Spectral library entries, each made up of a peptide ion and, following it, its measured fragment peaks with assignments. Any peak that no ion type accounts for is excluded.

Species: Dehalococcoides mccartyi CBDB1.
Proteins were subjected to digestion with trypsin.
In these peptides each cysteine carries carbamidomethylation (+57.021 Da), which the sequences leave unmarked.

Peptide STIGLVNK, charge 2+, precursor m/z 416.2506
129.10	82	y1-H2O
130.09	41	y1-NH3
143.12	23	internal IG-CO
147.11	30	y1
161.09	289	a2
171.08	74	b2-H2O
171.11	52	internal IG
187.14	110	internal TI-CO
189.09	267	b2
197.13	44	internal TI-H2O
214.12	28	internal VN
215.14	30	internal TI
243.15	42	y2-H2O
244.13	75	y2-NH3
261.16	395	y2
270.18	60	internal GLV
284.16	111	b3-H2O
284.20	96	internal IGL
322.21	50	y6^2
343.20	22	y3-NH3
360.22	189	y3
384.22	37	internal GLVN
407.25	69	precursor-H2O^2
473.31	98	y4
530.33	999	y5
643.42	692	y6
744.47	30	y7
Confidence: 0.99

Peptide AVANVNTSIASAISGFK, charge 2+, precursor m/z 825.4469
143.12	144	a2
171.11	114	b2
186.09	89	internal AN
242.15	80	b3
285.15	85	internal VAN
356.19	266	b4
427.27	105	a5
438.24	315	y4
455.26	267	b5
551.32	74	y5
696.35	80	y14-NH3^2
709.39	129	y7
740.39	73	y15^2
780.43	421	y8
816.44	92	precursor-H2O^2
816.94	101	precursor-NH3^2
893.51	185	y9
980.54	437	y10
1081.60	327	y11
1177.62	103	y12-H2O
1178.61	150	y12-NH3
1195.63	999	y12
1294.70	212	y13
1479.78	113	y15
Confidence: 0.99